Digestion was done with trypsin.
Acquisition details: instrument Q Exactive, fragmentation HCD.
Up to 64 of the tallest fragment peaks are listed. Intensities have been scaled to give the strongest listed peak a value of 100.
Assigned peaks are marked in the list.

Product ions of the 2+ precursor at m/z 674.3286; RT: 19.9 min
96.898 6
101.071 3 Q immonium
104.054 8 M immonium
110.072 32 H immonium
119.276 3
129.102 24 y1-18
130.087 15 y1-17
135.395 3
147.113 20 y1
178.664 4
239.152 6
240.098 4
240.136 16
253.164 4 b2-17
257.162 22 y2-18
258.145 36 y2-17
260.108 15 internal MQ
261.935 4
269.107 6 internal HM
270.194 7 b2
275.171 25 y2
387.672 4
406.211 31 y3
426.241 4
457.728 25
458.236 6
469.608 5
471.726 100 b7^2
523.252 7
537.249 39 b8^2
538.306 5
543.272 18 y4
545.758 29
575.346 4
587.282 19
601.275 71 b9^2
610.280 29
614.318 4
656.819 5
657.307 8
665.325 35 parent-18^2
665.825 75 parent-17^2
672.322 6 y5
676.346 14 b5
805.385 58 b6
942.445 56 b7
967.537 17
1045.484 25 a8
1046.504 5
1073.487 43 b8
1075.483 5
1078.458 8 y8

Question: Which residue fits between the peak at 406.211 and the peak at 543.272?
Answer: The gap is 137.061, which matches histidine (H), residue mass 137.059.

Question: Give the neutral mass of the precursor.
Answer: 1346.643 Da = 2 × (m/z − 1.00728).

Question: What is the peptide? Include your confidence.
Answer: IRNYEEHMQK
Confidence: confident

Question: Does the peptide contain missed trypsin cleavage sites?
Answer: 1 left uncut: after R2.

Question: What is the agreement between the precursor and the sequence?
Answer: Theoretical m/z 674.3273; mass error +1.9 ppm.

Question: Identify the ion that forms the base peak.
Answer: The annotation at m/z 471.726 is b7^2, which stands for the first 7 residues (IRNYEEH), charge 2+.